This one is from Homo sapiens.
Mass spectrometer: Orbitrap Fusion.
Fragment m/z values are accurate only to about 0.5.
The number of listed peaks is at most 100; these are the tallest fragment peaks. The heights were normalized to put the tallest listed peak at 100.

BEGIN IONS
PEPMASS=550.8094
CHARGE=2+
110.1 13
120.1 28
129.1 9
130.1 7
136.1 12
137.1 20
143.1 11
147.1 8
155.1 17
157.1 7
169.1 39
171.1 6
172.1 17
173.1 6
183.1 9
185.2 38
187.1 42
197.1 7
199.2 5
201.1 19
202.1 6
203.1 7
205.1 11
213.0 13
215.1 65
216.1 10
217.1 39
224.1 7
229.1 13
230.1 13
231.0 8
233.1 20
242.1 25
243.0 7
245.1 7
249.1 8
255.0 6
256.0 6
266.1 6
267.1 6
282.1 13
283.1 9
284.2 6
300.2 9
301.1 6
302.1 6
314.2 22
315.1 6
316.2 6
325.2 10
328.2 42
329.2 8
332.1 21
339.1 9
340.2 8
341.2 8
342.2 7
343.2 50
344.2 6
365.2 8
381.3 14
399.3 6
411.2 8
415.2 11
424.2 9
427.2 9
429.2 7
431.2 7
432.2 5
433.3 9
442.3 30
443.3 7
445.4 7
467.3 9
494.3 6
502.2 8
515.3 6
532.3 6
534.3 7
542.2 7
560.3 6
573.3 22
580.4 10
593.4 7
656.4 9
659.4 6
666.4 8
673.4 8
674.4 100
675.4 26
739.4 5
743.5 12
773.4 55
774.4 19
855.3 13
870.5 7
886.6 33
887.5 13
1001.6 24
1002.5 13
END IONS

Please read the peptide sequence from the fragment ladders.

Precursor m/z 550.8094 at 2+ works out to 1099.604 Da neutral mass.

y ladder from the C-terminus, baseline water + proton = 19.018:
y ion 155.1: +136.1 = a stretch that the mass alone does not identify
y ion 242.1: +87.0 = S
y ion 343.2: +101.1 = T
y ion 442.3: +99.1 = V
y ion 573.3: +131.0 = M
y ion 674.4: +101.1 = T
y ion 773.4: +99.0 = V
y ion 886.6: +113.2 = L/I
y ion 1001.6: +115.0 = D
Last y ion to whole peptide (MH+): 99.0 = V

b series from the N-terminal end, starting value H+ (1.007):
b2 215.1: +214.1 = possibly D + V, or L/I + T (order not shown)
b3 328.2: +113.1 = L/I
b4 427.2: +99.0 = V
b6 659.4: +232.2 = possibly M + T (order not shown)

What the steps support is VDLVTMVTS<gap 136.1>; they leave the rest open. Mass does not tell L from I, so L stands for either.

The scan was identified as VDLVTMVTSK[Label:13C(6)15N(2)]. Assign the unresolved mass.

136.1 = K[Label:13C(6)15N(2)] (calculated 136.109)
The peptide's calculated mass is 1099.604 Da.

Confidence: confident
Labelled peaks: 137.1 (y1-18) | 155.1 (y1) | 187.1 (a2) | 197.1 (b2-18) | 215.1 (b2) | 224.1 (y2-18) | 242.1 (y2) | 300.2 (a3) | 325.2 (y3-18) | 328.2 (b3) | 343.2 (y3) | 399.3 (a4) | 424.2 (y4-18) | 427.2 (b4) | 442.3 (y4) | 443.3 (y4+i) | 573.3 (y5) | 659.4 (b6) | 674.4 (y6) | 675.4 (y6+i) | 773.4 (y7) | 774.4 (y7+i) | 886.6 (y8) | 887.5 (y8+i) | 1001.6 (y9) | 1002.5 (y9+i)